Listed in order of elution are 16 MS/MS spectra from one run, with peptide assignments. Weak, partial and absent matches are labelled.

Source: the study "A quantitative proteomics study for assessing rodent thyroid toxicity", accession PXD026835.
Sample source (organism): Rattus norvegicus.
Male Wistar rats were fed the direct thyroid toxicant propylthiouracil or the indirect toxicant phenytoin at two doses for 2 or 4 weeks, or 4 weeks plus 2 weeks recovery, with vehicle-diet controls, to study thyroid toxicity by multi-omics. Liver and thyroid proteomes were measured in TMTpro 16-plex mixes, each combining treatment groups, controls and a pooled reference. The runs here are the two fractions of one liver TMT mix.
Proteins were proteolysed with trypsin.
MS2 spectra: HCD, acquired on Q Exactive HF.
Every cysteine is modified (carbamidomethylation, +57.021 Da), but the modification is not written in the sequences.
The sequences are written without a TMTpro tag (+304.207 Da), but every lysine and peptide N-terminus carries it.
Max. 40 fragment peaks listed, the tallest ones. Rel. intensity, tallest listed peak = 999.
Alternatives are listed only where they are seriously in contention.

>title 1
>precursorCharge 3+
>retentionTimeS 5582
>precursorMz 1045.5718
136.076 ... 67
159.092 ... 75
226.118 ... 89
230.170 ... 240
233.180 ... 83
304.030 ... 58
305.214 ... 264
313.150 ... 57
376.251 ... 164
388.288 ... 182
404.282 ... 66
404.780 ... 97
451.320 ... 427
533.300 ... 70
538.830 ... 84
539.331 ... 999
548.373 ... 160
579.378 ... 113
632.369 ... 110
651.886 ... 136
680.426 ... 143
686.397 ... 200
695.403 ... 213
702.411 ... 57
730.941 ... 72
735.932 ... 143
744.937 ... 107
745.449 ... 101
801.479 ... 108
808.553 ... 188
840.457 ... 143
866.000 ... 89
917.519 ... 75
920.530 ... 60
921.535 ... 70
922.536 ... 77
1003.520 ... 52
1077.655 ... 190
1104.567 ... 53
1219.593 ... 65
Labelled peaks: 451.320: y1; 533.300: b3; 632.369: b4; 745.449: b5; 159.092: Imm-W; 305.214: whole tag
Sequence: GGNVLITDTWISMGQEDEKK as its M+1 isotope
Reliability: about even, 60%

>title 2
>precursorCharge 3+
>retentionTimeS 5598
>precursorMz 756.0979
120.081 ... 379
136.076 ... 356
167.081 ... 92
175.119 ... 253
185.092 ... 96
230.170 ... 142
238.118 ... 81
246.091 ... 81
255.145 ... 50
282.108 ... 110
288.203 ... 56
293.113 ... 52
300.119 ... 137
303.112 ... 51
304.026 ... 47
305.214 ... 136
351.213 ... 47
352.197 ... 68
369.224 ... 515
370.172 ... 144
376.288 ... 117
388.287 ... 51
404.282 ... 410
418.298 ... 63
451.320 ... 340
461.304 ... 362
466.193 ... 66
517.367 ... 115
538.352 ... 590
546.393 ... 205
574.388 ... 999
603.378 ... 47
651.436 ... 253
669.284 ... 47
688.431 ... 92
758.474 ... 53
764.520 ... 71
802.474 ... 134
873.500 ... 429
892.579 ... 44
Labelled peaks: 451.320: y1; 538.352: y2; 651.436: y3; 764.520: y4; 892.579: y6; 404.282: b1; 461.304: b2; 574.388: b3; 758.474: b5; 873.500: b6; 376.288: a1; 546.393: a3; 167.081: int. PS-H2O; 185.092: int. PS; 246.091: int. NM; 282.108: int. PSD-H2O; 300.119: int. PSD; 303.112: int. NMG; 370.172: int. PSAN; 305.214: whole tag
Sequence: VGIPSDPSANMGALISK as its M+1 isotope
Reliability: almost certain, 99%

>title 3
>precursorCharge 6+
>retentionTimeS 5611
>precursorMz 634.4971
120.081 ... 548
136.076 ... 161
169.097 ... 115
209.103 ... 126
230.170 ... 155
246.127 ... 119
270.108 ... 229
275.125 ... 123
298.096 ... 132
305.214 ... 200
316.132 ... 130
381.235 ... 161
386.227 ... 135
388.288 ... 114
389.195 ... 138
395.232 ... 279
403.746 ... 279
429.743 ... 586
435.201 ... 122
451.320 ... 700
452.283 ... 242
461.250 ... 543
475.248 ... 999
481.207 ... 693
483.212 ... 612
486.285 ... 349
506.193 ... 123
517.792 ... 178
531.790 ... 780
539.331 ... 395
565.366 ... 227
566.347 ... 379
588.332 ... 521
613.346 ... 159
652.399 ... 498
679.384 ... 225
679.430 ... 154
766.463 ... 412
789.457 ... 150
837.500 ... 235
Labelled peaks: 451.320: y1; 566.347: y2; 679.430: y3; 766.463: y4; 837.500: y5; 452.283: b1; 565.366: b2; 652.399: b3; 789.457: b4; 395.232: b4 2+; 475.248: b5 2+; 531.790: b6 2+; 588.332: b7 2+; 386.227: b4-H2O 2+; 679.384: b9-H2O 2+; 169.097: int. PA; 209.103: int. HA; 270.108: int. PGD; 275.125: int. HH; 298.096: int. HC; 316.132: int. PAM(+15.99); 506.193: int. ACHH; 120.081: Imm-F; 305.214: whole tag
Sequence: FLSHCLLVTLACHHPGDFTPAM(+15.99)HASLDK as its M+2 isotope
Reliability: highly likely, 85%

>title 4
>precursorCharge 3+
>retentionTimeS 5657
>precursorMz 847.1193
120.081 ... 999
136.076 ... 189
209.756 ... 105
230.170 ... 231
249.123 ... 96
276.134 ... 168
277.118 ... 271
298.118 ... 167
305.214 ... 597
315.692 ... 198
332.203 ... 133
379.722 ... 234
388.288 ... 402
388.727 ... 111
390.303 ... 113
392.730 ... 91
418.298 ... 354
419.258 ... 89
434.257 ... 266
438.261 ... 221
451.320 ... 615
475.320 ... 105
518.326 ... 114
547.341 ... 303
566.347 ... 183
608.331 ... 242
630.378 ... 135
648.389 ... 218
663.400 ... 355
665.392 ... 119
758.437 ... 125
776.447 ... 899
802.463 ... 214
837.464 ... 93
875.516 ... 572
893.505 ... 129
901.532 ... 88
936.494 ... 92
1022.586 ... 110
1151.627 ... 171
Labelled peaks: 451.320: y1; 434.257: b1; 547.341: b2; 648.389: b3; 776.447: b4; 875.516: b5; 1022.586: b6; 1151.627: b7; 936.494: y6-CH4SO; 630.378: b3-H2O; 758.437: b4-H2O; 249.123: int. FE-CO; 276.134: int. FQ; 277.118: int. FE; 120.081: Imm-F; 305.214: whole tag
Sequence: ELTQVFEFQLASEDM(+15.99)K
Reliability: highly likely, 85%

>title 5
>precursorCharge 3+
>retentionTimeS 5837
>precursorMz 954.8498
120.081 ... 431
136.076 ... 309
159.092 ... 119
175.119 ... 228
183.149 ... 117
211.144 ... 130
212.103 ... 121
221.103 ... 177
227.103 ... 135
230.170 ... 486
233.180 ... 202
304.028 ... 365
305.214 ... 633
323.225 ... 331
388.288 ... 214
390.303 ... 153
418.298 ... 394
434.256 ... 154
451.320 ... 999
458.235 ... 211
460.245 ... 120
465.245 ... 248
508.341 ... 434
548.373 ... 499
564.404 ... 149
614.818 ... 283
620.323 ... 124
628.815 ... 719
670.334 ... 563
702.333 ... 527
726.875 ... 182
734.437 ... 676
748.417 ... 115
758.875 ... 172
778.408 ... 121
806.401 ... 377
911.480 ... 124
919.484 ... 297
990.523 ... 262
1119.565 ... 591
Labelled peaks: 451.320: y1; 508.341: y2; 734.437: y4; 434.256: b1; 620.323: b3; 806.401: b4; 919.484: b5; 990.523: b6; 1119.565: b7; 628.815: b8 2+; 702.333: b9 2+; 758.875: b10 2+; 778.408: a4; 212.103: int. NP; 227.103: int. PE; 159.092: Imm-W; 305.214: whole tag
Sequence: EEGWLAEHM(+15.99)LILGITNPEGK as its M+1 isotope
Reliability: highly likely, 95%

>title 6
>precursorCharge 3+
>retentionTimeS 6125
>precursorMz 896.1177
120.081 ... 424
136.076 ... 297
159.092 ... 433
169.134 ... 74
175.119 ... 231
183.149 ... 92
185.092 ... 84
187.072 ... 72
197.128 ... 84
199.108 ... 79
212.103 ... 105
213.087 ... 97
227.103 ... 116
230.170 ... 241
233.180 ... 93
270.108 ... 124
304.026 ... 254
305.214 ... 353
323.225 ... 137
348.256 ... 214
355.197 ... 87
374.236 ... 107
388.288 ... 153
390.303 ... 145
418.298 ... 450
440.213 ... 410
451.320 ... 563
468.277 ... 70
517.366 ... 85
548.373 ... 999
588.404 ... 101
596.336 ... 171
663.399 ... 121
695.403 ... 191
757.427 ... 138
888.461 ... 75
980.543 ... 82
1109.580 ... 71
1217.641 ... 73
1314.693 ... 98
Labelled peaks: 175.119: y1; 517.366: b2; 120.081: Imm-F; 305.214: whole tag
Sequence: VIVVFHCEFSSERGPRM(+15.99)CR
Reliability: less likely, 20%
Could also be: LVATDGAFSM(+15.99)DGDVAPLQEICR as its M+1 isotope, less likely, 5%
Different peptides fit this precursor.

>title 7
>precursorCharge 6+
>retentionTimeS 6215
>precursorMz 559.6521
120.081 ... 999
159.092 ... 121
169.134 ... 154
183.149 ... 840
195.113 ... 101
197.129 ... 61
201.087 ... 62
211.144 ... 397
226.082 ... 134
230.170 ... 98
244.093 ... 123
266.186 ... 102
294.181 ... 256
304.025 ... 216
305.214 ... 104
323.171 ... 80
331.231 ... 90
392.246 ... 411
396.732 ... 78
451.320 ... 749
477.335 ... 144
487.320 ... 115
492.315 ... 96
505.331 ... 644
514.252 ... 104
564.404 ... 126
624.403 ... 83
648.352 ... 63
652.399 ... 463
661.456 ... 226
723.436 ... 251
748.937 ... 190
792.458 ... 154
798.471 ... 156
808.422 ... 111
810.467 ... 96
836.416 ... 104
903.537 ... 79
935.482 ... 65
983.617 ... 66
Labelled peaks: 451.320: y1; 564.404: y2; 661.456: y3; 331.231: y3 2+; 983.617: y6; 492.315: y6 2+; 748.937: y10 2+; 798.471: y11 2+; 903.537: y13 2+; 392.246: b1; 505.331: b2; 652.399: b3; 723.436: b4; 810.467: b5; 487.320: b2-H2O; 792.458: b5-H2O; 477.335: a2; 624.403: a3; 169.134: int. PV-CO; 183.149: int. PL-CO; 195.113: int. PP; 197.129: int. PV; 201.087: int. AE; 211.144: int. PL; 226.082: int. EN-H2O; 244.093: int. EN; 294.181: int. PPV; 323.171: int. PPQ; 514.252: int. GNWR; 120.081: Imm-F; 159.092: Imm-W; 305.214: whole tag
Sequence: SLFASAENEPPVPLVGNWRPPQPIK as its M+1 isotope
Reliability: almost certain, 98%

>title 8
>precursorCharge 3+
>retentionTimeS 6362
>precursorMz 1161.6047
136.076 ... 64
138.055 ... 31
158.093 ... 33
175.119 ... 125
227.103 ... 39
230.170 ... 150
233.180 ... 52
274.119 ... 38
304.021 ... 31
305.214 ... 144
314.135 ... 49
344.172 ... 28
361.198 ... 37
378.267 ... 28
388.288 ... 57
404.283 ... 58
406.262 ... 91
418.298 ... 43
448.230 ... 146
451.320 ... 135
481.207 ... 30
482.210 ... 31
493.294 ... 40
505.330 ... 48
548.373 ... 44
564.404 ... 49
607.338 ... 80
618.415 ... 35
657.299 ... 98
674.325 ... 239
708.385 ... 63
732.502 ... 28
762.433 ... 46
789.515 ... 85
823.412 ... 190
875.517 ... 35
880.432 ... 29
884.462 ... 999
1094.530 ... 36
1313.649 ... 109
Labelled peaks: 175.119: y1; 361.198: y2; 448.230: y3; 674.325: y5; 884.462: y7; 1313.649: y12; 406.262: b1; 493.294: b2; 607.338: b3; 708.385: b4; 823.412: b5; 880.432: b6; 1094.530: b8; 158.093: y1-NH3; 344.172: y2-NH3; 657.299: y5-NH3; 378.267: a1; 227.103: int. PE; 274.119: int. SW; 314.135: int. PES; 762.433: int. DKVD; 305.214: whole tag
Sequence: TSNTN(+0.98)GVDTVLDKVDGVSADPIPESWR as its M+1 isotope
Reliability: highly likely, 90%

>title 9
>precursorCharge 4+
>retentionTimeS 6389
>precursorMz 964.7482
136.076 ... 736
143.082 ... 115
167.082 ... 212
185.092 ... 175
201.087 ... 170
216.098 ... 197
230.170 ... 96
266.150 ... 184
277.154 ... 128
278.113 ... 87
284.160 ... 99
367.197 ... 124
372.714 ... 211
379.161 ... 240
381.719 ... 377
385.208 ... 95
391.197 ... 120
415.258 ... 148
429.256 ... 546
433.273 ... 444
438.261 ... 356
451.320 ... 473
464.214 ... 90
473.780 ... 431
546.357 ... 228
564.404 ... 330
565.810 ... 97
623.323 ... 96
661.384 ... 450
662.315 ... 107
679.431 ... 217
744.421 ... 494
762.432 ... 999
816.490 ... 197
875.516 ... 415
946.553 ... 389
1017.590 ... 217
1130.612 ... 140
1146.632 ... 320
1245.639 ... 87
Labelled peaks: 451.320: y1; 564.404: y2; 679.431: y3; 816.490: y4; 1130.612: y7; 565.810: y7 2+; 1245.639: y8; 623.323: y8 2+; 433.273: b1; 546.357: b2; 661.384: b3; 762.432: b4; 875.516: b5; 946.553: b6; 1017.590: b7; 1146.632: b8; 744.421: b4-H2O; 143.082: int. AA; 167.082: int. PS-H2O; 185.092: int. PS; 201.087: int. AE; 216.098: int. TN; 266.150: int. PSV-H2O; 277.154: int. YL; 278.113: int. NY; 284.160: int. PSV; 379.161: int. TNY; 385.208: int. LAAE; 391.197: int. NYL; 662.315: int. PSVTNY; 136.076: Imm-Y
Sequence: QIDTLAAEYPSVTNYLYVTYN(+0.98)GQEHDIK as its M+1 isotope
Reliability: highly likely, 90%

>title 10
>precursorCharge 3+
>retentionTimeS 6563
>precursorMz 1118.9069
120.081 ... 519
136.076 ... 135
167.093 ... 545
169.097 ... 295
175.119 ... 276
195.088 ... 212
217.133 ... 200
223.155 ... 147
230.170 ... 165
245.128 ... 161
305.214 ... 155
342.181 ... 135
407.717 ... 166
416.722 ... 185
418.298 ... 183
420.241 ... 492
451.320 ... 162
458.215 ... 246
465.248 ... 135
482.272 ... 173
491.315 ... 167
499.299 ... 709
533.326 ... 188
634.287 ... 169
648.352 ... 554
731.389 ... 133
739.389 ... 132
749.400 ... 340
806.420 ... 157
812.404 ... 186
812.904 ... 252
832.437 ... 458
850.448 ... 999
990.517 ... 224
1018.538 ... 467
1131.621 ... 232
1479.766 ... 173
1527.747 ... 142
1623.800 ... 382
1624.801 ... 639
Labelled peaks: 175.119: y1; 499.299: y4; 990.517: y8; 1623.800: y13; 812.404: y13 2+; 420.241: b1; 533.326: b2; 648.352: b3; 749.400: b4; 850.448: b5; 1018.538: b7; 1131.621: b8; 1479.766: b12; 482.272: y4-NH3; 731.389: b4-H2O; 832.437: b5-H2O; 167.093: int. GH-CO; 169.097: int. PA; 195.088: int. GH; 217.133: int. PF-CO; 245.128: int. PF; 342.181: int. PPF; 634.287: int. PPFYE; 120.081: Imm-F; 136.076: Imm-Y; 305.214: whole tag; 812.904: y13 2+ isotope; 1624.801: y13 isotope
Sequence: DIDTTPAISGFGHLPPFYEACFIPVQR as its M+2 isotope
Reliability: highly likely, 90%

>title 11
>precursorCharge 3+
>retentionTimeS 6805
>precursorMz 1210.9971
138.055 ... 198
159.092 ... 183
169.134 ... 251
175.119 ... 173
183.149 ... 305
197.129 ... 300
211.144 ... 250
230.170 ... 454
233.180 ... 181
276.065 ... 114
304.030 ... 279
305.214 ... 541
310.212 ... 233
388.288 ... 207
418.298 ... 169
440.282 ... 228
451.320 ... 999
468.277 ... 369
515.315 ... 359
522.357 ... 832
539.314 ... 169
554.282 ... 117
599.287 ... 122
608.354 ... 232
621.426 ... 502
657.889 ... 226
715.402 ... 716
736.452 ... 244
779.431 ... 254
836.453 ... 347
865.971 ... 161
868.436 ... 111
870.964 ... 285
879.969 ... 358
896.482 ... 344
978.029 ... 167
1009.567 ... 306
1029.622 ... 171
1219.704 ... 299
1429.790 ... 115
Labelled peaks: 451.320: y1; 522.357: y2; 621.426: y3; 736.452: y4; 896.482: y5; 1009.567: y6; 1219.704: y8; 468.277: b1; 1029.622: b3; 515.315: b3 2+; 608.354: b4 2+; 657.889: b5 2+; 1429.790: b6; 715.402: b6 2+; 779.431: b7 2+; 836.453: b8 2+; 879.969: b9 2+; 978.029: b11 2+; 870.964: b9-H2O 2+; 440.282: a1; 169.134: int. PV-CO; 183.149: int. PI-CO; 197.129: int. PV; 211.144: int. PI; 276.065: int. CD; 310.212: int. PVL; 599.287: int. PILCD; 159.092: Imm-W; 305.214: whole tag
Sequence: YKEWVDQNSPVLLDDPILCDVAK as its M+1 isotope
Reliability: almost certain, 99%

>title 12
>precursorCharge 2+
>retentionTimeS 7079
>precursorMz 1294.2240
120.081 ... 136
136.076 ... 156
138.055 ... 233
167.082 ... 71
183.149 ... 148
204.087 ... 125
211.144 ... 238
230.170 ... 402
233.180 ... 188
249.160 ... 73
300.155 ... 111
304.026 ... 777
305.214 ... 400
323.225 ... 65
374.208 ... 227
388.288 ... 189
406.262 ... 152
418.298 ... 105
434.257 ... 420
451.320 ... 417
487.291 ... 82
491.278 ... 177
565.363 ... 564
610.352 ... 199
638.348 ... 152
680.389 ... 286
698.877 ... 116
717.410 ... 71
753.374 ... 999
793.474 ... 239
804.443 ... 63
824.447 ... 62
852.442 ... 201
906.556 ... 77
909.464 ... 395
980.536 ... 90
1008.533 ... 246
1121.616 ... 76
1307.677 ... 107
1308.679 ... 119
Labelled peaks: 451.320: y1; 565.363: y2; 680.389: y3; 793.474: y4; 906.556: y5; 434.257: b1; 491.278: b2; 638.348: b3; 753.374: b4; 852.442: b5; 909.464: b6; 1008.533: b7; 1121.616: b8; 1307.677: b10; 406.262: a1; 610.352: a3; 824.447: a5; 980.536: a7; 183.149: int. PL-CO; 211.144: int. PL; 300.155: int. IAD; 374.208: int. PLY; 487.291: int. PLYI; 120.081: Imm-F; 136.076: Imm-Y; 305.214: whole tag; 1308.679: b10 isotope
Sequence: EGFDVGVIADPLYILDNK as its M+1 isotope
Reliability: almost certain, 99%

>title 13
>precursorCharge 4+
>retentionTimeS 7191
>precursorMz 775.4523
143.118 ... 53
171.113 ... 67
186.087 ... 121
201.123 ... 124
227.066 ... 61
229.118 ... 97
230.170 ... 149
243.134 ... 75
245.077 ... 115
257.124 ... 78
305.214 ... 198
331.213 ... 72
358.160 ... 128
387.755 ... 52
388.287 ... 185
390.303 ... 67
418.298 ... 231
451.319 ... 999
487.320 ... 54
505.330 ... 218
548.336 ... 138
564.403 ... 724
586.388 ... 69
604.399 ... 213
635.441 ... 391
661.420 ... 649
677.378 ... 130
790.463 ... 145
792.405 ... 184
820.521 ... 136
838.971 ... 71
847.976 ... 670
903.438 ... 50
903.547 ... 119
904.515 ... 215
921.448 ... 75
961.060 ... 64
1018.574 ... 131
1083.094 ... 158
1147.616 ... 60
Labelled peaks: 451.319: y1; 564.403: y2; 635.441: y3; 820.521: y5; 418.298: b1; 505.330: b2; 604.399: b3; 661.420: b4; 903.547: b6; 1018.574: b7; 1147.616: b8; 790.463: b9 2+; 847.976: b10 2+; 904.515: b11 2+; 961.060: b12 2+; 1083.094: b14 2+; 487.320: b2-H2O; 586.388: b3-H2O; 838.971: b10-H2O 2+; 390.303: a1; 143.118: int. GL-CO; 171.113: int. GL; 186.087: int. GQ; 201.123: int. DL-CO; 227.066: int. ED-H2O; 229.118: int. DL; 243.134: int. LE; 245.077: int. ED; 257.124: int. GQA; 358.160: int. LED; 548.336: int. KD; 677.378: int. DEK; 792.405: int. DEKD; 305.214: whole tag
Sequence: LSVGLEDEKDLLEDLGQALK as its M+1 isotope
Reliability: almost certain, 99%

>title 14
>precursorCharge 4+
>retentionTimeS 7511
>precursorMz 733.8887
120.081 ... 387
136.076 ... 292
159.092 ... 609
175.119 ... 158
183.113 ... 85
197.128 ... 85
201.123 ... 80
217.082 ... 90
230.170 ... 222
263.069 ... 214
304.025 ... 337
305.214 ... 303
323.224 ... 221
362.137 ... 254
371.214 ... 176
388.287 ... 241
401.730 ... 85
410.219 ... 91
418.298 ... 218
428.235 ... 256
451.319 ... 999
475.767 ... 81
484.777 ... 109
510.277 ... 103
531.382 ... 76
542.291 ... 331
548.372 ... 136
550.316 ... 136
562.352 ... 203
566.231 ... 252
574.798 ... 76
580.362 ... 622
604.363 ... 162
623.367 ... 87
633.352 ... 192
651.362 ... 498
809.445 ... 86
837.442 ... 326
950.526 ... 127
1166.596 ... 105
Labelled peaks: 451.319: y1; 580.362: y2; 550.316: b3; 651.362: b4; 837.442: b5; 950.526: b6; 1166.596: b8; 562.352: y2-H2O; 633.352: b4-H2O; 623.367: a4; 809.445: a5; 183.113: int. LS-H2O; 201.123: int. LS; 217.082: int. SE; 263.069: int. DM(+15.99); 362.137: int. VDM(+15.99); 159.092: Imm-W; 305.214: whole tag
Sequence: SGTTWLSEIVDM(+15.99)VLNDGNVEK as its M+1 isotope
Reliability: highly likely, 90%

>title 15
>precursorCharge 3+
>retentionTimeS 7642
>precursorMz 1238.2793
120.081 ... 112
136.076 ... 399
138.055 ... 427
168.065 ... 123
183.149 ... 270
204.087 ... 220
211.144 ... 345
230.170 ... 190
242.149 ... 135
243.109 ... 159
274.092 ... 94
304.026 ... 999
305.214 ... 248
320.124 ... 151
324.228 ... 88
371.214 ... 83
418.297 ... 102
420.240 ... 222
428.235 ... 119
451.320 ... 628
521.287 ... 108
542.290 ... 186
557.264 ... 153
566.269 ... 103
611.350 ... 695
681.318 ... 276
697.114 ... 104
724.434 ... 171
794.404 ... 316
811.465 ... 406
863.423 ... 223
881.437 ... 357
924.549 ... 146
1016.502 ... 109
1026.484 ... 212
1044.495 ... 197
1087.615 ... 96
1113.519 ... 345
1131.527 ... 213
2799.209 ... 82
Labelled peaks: 451.320: y1; 611.350: y2; 724.434: y3; 811.465: y4; 924.549: y5; 1087.615: y6; 420.240: b1; 521.287: b2; 681.318: b3; 794.404: b4; 881.437: b5; 1044.495: b6; 1131.527: b7; 863.423: b5-H2O; 1026.484: b6-H2O; 1113.519: b7-H2O; 1016.502: a6; 183.149: int. PL-CO; 211.144: int. PL; 242.149: int. LQ; 243.109: int. QN; 320.124: int. DGF; 324.228: int. PLL; 120.081: Imm-F; 136.076: Imm-Y; 305.214: whole tag
Sequence: DTCLSYSPLLQNMIDGFSDYYLSLCK as its M+1 isotope
Reliability: highly likely, 95%

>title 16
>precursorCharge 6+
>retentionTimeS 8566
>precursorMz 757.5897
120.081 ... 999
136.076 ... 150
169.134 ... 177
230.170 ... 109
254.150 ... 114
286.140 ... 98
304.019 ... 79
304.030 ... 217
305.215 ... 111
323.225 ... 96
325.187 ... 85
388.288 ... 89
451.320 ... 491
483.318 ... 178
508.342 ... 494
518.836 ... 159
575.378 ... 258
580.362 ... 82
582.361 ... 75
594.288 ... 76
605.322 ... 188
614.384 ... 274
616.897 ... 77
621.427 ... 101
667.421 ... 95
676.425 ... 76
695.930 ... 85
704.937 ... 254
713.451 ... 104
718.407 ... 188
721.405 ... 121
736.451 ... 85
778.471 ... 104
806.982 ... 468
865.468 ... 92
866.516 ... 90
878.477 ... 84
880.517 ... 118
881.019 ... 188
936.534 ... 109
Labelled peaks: 451.320: y1; 508.342: y2; 621.427: y3; 736.451: y4; 936.534: y6; 878.477: y14 2+; 483.318: b3 2+; 518.836: b4 2+; 575.378: b5 2+; 676.425: b7 2+; 704.937: b8 2+; 778.471: b9 2+; 806.982: b10 2+; 880.517: b11 2+; 616.897: b6-H2O 2+; 667.421: b7-H2O 2+; 695.930: b8-H2O 2+; 254.150: int. PVG; 286.140: int. EVG; 325.187: int. PVGA; 120.081: Imm-F; 305.215: whole tag; 881.019: b11 2+ isotope
Sequence: KLDALTTGFGFPVGAATLADEVGIDVAQHVAEDLGK as its M+2 isotope
Reliability: highly likely, 90%